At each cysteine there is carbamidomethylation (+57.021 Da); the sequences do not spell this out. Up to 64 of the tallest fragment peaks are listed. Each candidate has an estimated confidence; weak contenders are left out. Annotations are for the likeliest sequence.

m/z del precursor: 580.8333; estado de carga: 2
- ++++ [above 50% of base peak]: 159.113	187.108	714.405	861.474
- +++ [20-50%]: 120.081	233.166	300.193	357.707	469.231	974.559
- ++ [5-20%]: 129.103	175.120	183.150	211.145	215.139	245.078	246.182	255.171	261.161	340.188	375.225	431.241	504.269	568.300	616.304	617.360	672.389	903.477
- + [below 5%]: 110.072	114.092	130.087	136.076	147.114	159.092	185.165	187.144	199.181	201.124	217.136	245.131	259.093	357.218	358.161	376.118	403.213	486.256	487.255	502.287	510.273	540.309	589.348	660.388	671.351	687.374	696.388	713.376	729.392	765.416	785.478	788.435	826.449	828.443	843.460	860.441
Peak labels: 147.114 (y1 +K), 246.182 (y2 +V), 375.225 (y3 +E), 504.269 (y4 +E), 714.405 (y6 +PI), 357.707 (y6 2+), 861.474 (y7 +F), 431.241 (y7 2+), 974.559 (y8 +I), 187.108 (b2 +SV), 300.193 (b3 +I), 129.103 (y1-H2O), 130.087 (y1-NH3), 357.218 (y3-H2O), 486.256 (y4-H2O), 843.460 (y7-H2O), 159.113 (a2), 183.150 (int. PI-CO), 211.145 (int. PI), 217.136 (int. FP-CO), 233.166 (int. IF-CO), 245.131 (int. FP), 259.093 (int. EE), 261.161 (int. IF), 340.188 (int. PIE), 358.161 (int. EEV), 469.231 (int. PIEE), 487.255 (int. FPIE), 568.300 (int. PIEEV), 120.081 (imm(F))
Candidate: SVIFPIEEVK
Certainty: almost certain
Modified residues: none | Chemical formula: C55H89N11O16 | Mass error: +2.7 ppm | Share of listed intensity explained: 81% | Bond coverage: 7 of 9 | Protein match: Beclin 1-associated autophagy-related key regulator (ATG14, Q6ZNE5) | Position in protein: 203-212 | Neutral mass: 1159.652 Da | Order not shown by the fragments: S1-V2, P5-I6

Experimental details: This sample is of Homo sapiens origin. Fragmentation type: HCD.